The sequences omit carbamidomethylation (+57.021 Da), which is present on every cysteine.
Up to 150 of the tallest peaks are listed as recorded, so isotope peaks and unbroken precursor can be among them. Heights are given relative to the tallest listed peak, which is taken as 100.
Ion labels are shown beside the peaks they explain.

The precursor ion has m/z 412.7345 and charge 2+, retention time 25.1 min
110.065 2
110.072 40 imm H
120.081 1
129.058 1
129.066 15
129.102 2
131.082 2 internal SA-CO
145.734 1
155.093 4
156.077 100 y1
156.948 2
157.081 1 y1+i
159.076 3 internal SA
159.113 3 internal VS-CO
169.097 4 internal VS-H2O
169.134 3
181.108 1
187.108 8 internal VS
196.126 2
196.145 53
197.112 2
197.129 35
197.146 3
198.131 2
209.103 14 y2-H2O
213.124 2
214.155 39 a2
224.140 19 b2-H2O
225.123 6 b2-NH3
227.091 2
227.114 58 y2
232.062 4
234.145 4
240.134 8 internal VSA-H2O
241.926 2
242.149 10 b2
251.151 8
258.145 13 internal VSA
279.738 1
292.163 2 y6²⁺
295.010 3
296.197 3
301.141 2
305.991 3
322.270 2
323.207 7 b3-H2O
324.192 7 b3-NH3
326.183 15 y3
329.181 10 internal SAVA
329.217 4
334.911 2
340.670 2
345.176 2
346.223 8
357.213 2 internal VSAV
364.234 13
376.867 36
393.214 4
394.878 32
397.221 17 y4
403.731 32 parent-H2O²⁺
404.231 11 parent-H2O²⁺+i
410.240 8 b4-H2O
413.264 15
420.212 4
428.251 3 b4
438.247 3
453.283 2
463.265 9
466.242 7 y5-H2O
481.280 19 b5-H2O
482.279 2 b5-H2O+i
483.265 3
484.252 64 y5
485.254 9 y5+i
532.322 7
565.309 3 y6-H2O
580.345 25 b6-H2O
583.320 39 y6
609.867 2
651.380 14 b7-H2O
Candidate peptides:
1. QIVSAVAH (0.99)
Mods: none
Formula: C36H61N11O11
Monoisotopic mass: 823.4552 Da
Mass error: -0.9 ppm
Explained intensity: 67%
Backbone bonds with an ion: 6 of 7
From protein: Tribbles homolog 1 (TRIB1, Q96RU8)
Residues the ladder does not order: Q1-I2

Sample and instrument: Sample source (organism): Homo sapiens. Fragmentation mode: HCD.